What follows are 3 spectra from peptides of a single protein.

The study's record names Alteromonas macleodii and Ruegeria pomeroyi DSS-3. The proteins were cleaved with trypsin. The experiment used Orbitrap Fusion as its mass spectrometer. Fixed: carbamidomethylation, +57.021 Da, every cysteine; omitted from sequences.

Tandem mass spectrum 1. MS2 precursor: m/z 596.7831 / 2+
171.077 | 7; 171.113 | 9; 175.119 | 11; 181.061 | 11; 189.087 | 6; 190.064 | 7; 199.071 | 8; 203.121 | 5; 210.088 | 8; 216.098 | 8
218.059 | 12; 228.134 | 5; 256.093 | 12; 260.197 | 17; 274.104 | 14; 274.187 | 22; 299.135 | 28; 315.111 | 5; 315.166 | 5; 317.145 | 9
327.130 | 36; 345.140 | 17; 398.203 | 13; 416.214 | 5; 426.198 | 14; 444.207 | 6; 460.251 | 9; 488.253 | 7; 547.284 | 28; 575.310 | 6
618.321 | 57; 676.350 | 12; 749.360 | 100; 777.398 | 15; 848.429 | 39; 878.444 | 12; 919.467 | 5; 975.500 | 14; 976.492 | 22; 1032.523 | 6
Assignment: ESGAVMASGEVR
Reliability: 0.99
Also possible: none
Peak identities:
171.077 | 7 = unassigned; 171.113 | 9 = internal AV; 175.119 | 11 = y1; 181.061 | 11 = unassigned; 189.087 | 6 = a2; 190.064 | 7 = unassigned; 199.071 | 8 = b2-H2O; 203.121 | 5 = unassigned; 210.088 | 8 = unassigned; 216.098 | 8 = internal SGA
218.059 | 12 = unassigned; 228.134 | 5 = internal GAV; 256.093 | 12 = b3-H2O; 260.197 | 17 = unassigned; 274.104 | 14 = b3; 274.187 | 22 = y2; 299.135 | 28 = unassigned; 315.111 | 5 = unassigned; 315.166 | 5 = internal SGAV; 317.145 | 9 = a4
327.130 | 36 = b4-H2O; 345.140 | 17 = b4; 398.203 | 13 = unassigned; 416.214 | 5 = a5; 426.198 | 14 = b5-H2O; 444.207 | 6 = b5; 460.251 | 9 = y4; 488.253 | 7 = unassigned; 547.284 | 28 = y5; 575.310 | 6 = unassigned
618.321 | 57 = y6; 676.350 | 12 = unassigned; 749.360 | 100 = y7; 777.398 | 15 = unassigned; 848.429 | 39 = y8; 878.444 | 12 = unassigned; 919.467 | 5 = y9; 975.500 | 14 = unassigned; 976.492 | 22 = y10; 1032.523 | 6 = unassigned
Another precursor seems to contribute: CGPTTTAEDLK/2 at m/z 596.78, with 218.059 [b2] | 260.197 [y2] | 315.111 [b3] | 676.350 [y6] | 777.398 [y7] | 878.444 [y8] | 975.500 [y9] | 1032.523 [y10]

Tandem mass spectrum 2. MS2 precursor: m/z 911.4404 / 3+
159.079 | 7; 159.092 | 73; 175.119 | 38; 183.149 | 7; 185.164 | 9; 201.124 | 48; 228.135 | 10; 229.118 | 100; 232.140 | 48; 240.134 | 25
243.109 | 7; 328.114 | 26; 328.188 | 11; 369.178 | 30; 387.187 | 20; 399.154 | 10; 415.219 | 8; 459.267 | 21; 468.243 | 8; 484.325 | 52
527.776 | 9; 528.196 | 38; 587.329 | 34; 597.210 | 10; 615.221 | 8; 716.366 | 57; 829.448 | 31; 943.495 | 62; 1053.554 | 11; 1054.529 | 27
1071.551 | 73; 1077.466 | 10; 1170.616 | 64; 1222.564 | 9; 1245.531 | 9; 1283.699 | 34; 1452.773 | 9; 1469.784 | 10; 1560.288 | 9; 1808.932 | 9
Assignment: VEVSAPDDAESYWLVQNLEQNLGR
Reliability: 0.99
Also possible: none
Peak identities:
159.079 | 7 = unassigned; 159.092 | 73 = imm. W; 175.119 | 38 = y1; 183.149 | 7 = unassigned; 185.164 | 9 = unassigned; 201.124 | 48 = a2; 228.135 | 10 = internal VQ; 229.118 | 100 = b2; 232.140 | 48 = y2; 240.134 | 25 = unassigned
243.109 | 7 = internal QN; 328.114 | 26 = internal PDD; 328.188 | 11 = b3; 369.178 | 30 = unassigned; 387.187 | 20 = internal EVSA; 399.154 | 10 = internal APDD; 415.219 | 8 = b4; 459.267 | 21 = y4; 468.243 | 8 = b5-H2O; 484.325 | 52 = unassigned
527.776 | 9 = unassigned; 528.196 | 38 = internal PDDAE; 587.329 | 34 = y5; 597.210 | 10 = unassigned; 615.221 | 8 = internal PDDAES; 716.366 | 57 = y6; 829.448 | 31 = y7; 943.495 | 62 = y8; 1053.554 | 11 = y9-H2O; 1054.529 | 27 = y9-NH3
1071.551 | 73 = y9; 1077.466 | 10 = unassigned; 1170.616 | 64 = y10; 1222.564 | 9 = unassigned; 1245.531 | 9 = b12-H2O; 1283.699 | 34 = y11; 1452.773 | 9 = y12-NH3; 1469.784 | 10 = y12; 1560.288 | 9 = unassigned; 1808.932 | 9 = unassigned

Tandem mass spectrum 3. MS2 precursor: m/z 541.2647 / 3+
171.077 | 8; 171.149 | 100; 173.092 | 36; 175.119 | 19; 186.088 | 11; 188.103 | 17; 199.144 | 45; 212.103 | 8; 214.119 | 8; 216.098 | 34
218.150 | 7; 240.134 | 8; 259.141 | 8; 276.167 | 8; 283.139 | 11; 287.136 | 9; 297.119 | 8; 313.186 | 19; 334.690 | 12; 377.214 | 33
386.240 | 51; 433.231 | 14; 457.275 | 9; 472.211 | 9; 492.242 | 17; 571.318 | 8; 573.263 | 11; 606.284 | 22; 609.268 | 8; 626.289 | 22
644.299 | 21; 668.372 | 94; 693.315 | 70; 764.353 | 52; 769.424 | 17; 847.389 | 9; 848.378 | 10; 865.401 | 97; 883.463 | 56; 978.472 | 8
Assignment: TASQGQAITASNDTTR
Reliability: 0.99
Also possible: none
Peak identities:
171.077 | 8 = unassigned; 171.149 | 100 = unassigned; 173.092 | 36 = b2; 175.119 | 19 = y1; 186.088 | 11 = internal QG; 188.103 | 17 = internal SQ-CO; 199.144 | 45 = unassigned; 212.103 | 8 = unassigned; 214.119 | 8 = unassigned; 216.098 | 34 = internal SQ
218.150 | 7 = unassigned; 240.134 | 8 = unassigned; 259.141 | 8 = y2-NH3; 276.167 | 8 = y2; 283.139 | 11 = unassigned; 287.136 | 9 = internal ASQ; 297.119 | 8 = unassigned; 313.186 | 19 = unassigned; 334.690 | 12 = unassigned; 377.214 | 33 = y3
386.240 | 51 = unassigned; 433.231 | 14 = unassigned; 457.275 | 9 = unassigned; 472.211 | 9 = unassigned; 492.242 | 17 = y4; 571.318 | 8 = unassigned; 573.263 | 11 = b6; 606.284 | 22 = y5; 609.268 | 8 = unassigned; 626.289 | 22 = b7-H2O
644.299 | 21 = b7; 668.372 | 94 = unassigned; 693.315 | 70 = y6; 764.353 | 52 = y7; 769.424 | 17 = unassigned; 847.389 | 9 = y8-H2O; 848.378 | 10 = y8-NH3; 865.401 | 97 = y8; 883.463 | 56 = unassigned; 978.472 | 8 = unassigned
Another precursor seems to contribute: VVNTPNAPAAK/2 at m/z 541.30, with 199.144 [b2] | 218.150 [y2] | 313.186 [b3] | 386.240 [y4] | 457.275 [y5] | 571.318 [y6] | 668.372 [y7] | 769.424 [y8] | 883.463 [y9]

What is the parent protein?
Lipoprotein, putative (SPO3433, Q5LMX9, Ruegeria pomeroyi).

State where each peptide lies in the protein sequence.
VEVSAPDDAESYWLVQNLEQNLGR (38-61), TASQGQAITASNDTTR (77-92), ESGAVMASGEVR (107-118).

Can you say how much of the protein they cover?
They account for 52 of the protein's 163 residues (32%).